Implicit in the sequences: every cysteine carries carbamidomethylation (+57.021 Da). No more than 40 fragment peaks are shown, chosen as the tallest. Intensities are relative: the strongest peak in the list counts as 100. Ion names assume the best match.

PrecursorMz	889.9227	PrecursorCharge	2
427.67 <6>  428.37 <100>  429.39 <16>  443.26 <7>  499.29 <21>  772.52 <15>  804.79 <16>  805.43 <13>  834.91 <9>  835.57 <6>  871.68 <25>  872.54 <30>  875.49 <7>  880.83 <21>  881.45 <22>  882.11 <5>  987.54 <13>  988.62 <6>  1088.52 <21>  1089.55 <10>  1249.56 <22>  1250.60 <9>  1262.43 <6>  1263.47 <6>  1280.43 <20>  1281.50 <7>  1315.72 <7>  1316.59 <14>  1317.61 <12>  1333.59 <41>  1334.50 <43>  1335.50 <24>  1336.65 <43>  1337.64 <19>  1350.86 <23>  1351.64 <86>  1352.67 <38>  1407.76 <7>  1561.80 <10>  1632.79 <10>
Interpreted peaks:
428.37 y4
499.29 y5
772.52 y7
1089.55 y10
1249.56 y11
1336.65 y12
1407.76 y13
804.79 y15++
443.26 b5
1280.43 b12
1351.64 b13
1561.80 b15
1632.79 b16
875.49 b9-NH3
1262.43 b12-H2O
1263.47 b12-NH3
1333.59 b13-H2O
1334.50 b13-NH3
880.83 precursor-H2O++
429.39 y4 M+1
1250.60 y11 M+1
1281.50 b12 M+1
1335.50 b13-NH3 M+1
1337.64 y12 M+1
1352.67 b13 M+1
Best candidate: AVSNASCTTN[Deamidated]CLAPLAK (very likely, 85%)
Molecular formula: C72H123N21O27S2; Monoisotopic mass: 1777.8339 Da; Matched intensity: 74%; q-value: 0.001; Precursor neutral mass: 1777.831 Da

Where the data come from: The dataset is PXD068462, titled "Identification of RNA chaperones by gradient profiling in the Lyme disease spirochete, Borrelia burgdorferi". The material is from Borreliella burgdorferi. Gradient profiling of Borrelia burgdorferi lysate on a glycerol gradient to find RNA-binding proteins that co-sediment with small RNAs and nascent mRNAs. Proteins in each gradient fraction of one lysate were identified by label-free LC-MS/MS; candidate proteins were then tested for RNA chaperone activity in vitro. Conditions of this sample: run type: fraction series; strain: B31-5A4; material: cell lysate; medium: BSK-II medium; extract: glycerol gradient 10-40% fraction; fraction: fraction 5. Cleavage enzyme: trypsin. Fragmentation: CID; instrument: LTQ Orbitrap Velos. Low-resolution MS/MS; allow 0.5 m/z on fragment masses.